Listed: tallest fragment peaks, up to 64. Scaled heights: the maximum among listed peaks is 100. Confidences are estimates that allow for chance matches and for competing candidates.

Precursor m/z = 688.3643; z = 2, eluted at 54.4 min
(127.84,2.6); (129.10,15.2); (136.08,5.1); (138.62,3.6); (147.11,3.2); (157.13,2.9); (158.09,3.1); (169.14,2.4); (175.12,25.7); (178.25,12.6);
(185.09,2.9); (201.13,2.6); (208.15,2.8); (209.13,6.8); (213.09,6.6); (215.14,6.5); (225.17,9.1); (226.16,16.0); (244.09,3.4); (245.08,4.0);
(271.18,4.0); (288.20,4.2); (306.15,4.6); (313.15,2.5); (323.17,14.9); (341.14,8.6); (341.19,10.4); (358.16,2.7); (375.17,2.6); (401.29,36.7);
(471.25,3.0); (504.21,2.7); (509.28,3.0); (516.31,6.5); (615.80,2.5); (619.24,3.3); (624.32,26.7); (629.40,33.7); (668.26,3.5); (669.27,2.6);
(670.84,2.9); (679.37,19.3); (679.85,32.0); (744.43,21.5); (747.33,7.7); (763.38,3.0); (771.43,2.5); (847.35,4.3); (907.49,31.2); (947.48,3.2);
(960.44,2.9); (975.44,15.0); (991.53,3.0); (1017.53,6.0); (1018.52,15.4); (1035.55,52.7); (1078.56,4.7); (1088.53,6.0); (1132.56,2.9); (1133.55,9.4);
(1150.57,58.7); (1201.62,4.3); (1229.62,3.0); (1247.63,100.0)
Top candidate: KPDQYDLDLIR
Confidence: secure
PTMs: none
Molecular formula: C61H98N16O20
Calculated monoisotopic mass: 1374.7143 Da
Matched intensity: 83%
Cleavages seen: 10 of 10
Protein: DNA methylase N-4/N-6 (Moth_0639, Q2RKS2)
Location: 298-308
Observed mass: 1374.714 Da
Residues whose order the peaks leave open: none
Marked peaks: 136.08 immonium Y, 158.09 y1-NH3, 175.12 y1, 185.09 internal-PD-CO, 208.15 b2-H2O, 209.13 b2-NH3, 213.09 internal-PD, 226.16 b2, 244.09 internal-DQ, 271.18 y2-NH3, 288.20 y2, 323.17 b3-H2O, 341.19 b3, 401.29 y3, 509.28 y8-H2O^2, 516.31 y4, 615.80 y10-NH3^2, 619.24 internal-PDQYD, 624.32 y10^2, 629.40 y5, 679.37 prec-H2O^2, 679.85 prec-NH3^2, 744.43 y6, 747.33 b6, 907.49 y7, 975.44 b8, 1017.53 y8-H2O, 1018.52 y8-NH3, 1035.55 y8, 1088.53 b9, 1132.56 y9-H2O, 1133.55 y9-NH3, 1150.57 y9, 1201.62 b10, 1229.62 y10-H2O, 1247.63 y10

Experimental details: The sample was taken from Moorella thermoacetica ATCC 39073. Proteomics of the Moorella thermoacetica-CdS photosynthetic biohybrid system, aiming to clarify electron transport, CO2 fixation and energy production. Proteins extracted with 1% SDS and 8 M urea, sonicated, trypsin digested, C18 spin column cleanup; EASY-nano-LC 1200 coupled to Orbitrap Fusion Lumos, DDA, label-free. The sample: strain: ATCC 39073. The sample was digested using trypsin. Spectra were acquired by HCD fragmentation; the instrument was Orbitrap Fusion Lumos.